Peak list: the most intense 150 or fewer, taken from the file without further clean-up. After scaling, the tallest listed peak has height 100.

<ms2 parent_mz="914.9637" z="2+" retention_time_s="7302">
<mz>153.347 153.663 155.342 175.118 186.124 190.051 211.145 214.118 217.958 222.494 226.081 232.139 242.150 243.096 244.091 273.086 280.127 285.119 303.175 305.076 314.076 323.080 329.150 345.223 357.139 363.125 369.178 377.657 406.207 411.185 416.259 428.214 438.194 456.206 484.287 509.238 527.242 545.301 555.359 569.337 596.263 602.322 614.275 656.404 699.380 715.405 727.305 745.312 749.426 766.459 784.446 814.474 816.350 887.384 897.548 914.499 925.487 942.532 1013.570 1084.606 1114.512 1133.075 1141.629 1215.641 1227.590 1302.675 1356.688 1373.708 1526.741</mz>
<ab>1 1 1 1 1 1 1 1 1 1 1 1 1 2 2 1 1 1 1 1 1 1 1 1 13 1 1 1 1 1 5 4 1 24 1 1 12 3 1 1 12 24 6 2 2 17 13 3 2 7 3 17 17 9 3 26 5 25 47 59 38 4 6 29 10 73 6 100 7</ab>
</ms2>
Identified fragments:
y1	175.118
y2	303.175
y3	416.259
y4	545.301
y5	602.322
y6	715.405
y7	814.474
y8	942.532
y9	1013.570
y10	1084.606
y11	1215.641
y12	1302.675
y13	1373.708
b2	243.096
b3	357.139
b4	456.206
b5	527.242
b6	614.275
b7	745.312
b8	816.350
b9	887.384
b11	1114.512
b12	1227.590
b15	1526.741
y13-17	1356.688
b4-18	438.194
b5-18	509.238
b6-18	596.263
b7-18	727.305
a4	428.214
internal-NV-28	186.124
internal-NV	214.118
internal-EN-18	226.081
internal-IQ	242.150
internal-EN	244.091
Best candidate: (ac)-AENVASMAAQVLGEIQR (high, 99%)
Explained intensity: 89% | Cleavages seen: 15 of 16 | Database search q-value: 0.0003 | Protein: SIS domain-containing protein (LOC112283502, A0A2K1KGY7) | Location: 2-18 | Taxon: Physcomitrium patens | Neutral mass: 1827.913 Da | Order taken from the database: A1-E2

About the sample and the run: Species: Physcomitrium patens. The digestion used trypsin. Spectra from LTQ Orbitrap Velos.